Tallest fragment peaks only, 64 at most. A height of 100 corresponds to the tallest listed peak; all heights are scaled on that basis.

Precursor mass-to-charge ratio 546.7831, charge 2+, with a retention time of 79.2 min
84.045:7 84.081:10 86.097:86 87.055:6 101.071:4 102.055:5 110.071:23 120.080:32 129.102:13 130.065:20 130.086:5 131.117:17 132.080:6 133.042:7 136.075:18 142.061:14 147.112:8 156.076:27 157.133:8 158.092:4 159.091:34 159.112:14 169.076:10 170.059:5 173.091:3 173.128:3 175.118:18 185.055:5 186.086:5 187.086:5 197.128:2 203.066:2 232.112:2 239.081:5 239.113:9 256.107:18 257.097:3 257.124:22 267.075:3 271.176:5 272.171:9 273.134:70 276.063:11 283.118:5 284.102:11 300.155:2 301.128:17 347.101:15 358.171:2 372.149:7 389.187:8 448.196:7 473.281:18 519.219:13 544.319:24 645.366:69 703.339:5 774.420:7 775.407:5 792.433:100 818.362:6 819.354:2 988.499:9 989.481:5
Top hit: NWFTAGQIR [confident, 99%]
Modified residues: none
Theoretical neutral mass: 1091.5512 Da
Matched intensity: 61%
Order not fixed by the main ion series: N1-W2, G6-I8
Matched peaks:
84.045	imm Q-17
86.097	imm L/I
87.055	a1
101.071	imm Q
120.080	imm F
158.092	y1-17
159.091	imm W
173.091	int TA
175.118	y1
186.086	int GQ
257.124	int AGQ
271.176	y2-17
273.134	a2
283.118	b2-18
284.102	b2-17
301.128	b2
358.171	int TAGQ
448.196	b3
473.281	y4
544.319	y5
645.366	y6
774.420	y7-18
775.407	y7-17
792.433	y7

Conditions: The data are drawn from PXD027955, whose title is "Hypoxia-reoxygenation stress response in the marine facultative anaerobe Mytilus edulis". Sample species: Mytilus edulis. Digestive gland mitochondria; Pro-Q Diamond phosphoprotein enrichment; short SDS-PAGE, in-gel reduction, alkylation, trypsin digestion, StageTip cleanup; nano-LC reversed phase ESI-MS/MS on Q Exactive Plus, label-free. Conditions of this sample: material: digestive gland mitochondria; extract: phosphoprotein enrichment; treatment: normoxic control. The sample was digested using trypsin.